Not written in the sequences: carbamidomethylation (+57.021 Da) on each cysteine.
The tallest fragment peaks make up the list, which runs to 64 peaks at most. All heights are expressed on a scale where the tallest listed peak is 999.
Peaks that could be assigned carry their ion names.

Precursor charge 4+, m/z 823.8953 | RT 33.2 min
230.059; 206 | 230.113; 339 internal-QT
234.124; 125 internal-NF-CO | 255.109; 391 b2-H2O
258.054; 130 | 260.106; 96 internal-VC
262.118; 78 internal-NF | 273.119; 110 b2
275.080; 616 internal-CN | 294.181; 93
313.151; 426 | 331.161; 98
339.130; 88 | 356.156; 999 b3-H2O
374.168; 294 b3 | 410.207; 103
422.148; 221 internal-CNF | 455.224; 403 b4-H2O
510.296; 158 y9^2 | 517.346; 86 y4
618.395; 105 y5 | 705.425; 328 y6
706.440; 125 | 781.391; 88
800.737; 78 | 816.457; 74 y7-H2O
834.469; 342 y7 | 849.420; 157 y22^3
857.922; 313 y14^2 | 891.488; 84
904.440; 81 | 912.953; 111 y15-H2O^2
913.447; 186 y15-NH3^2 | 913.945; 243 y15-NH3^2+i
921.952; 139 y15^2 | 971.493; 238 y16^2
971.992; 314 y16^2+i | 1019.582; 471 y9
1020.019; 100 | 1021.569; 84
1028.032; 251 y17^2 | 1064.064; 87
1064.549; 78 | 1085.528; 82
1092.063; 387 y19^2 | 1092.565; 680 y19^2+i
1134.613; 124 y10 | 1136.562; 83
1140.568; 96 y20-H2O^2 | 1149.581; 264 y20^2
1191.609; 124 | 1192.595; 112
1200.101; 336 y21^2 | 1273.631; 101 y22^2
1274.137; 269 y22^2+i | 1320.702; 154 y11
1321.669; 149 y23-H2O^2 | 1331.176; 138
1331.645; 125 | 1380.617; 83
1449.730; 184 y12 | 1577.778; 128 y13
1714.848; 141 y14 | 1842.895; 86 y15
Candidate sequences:
1) (+43.01)-TQTVCNFTDGALVQHQEWDGKESTITRK, 99%
Formula: C139H218N42O49S | Matched intensity: 79% | Cleavages seen: 19 of 27 | Measured neutral mass: 3291.552 Da | Order not shown by the fragments: T1-Q2, V4-N6, G10-A11, G20-K21, I25-K28

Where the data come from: This one is from Homo sapiens. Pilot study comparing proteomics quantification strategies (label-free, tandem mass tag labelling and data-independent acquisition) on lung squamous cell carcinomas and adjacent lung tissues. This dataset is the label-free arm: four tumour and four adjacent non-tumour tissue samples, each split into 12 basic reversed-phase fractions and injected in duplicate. Recorded for this sample: material: lung tissue; clinical group: lung squamous cell carcinoma tumor; method: label-free LC-MS/MS, Q Exactive, basic reversed-phase fractionation; fraction: bRPLC fraction 06. Digestion enzyme: trypsin. The technique used to fragment the peptides was HCD.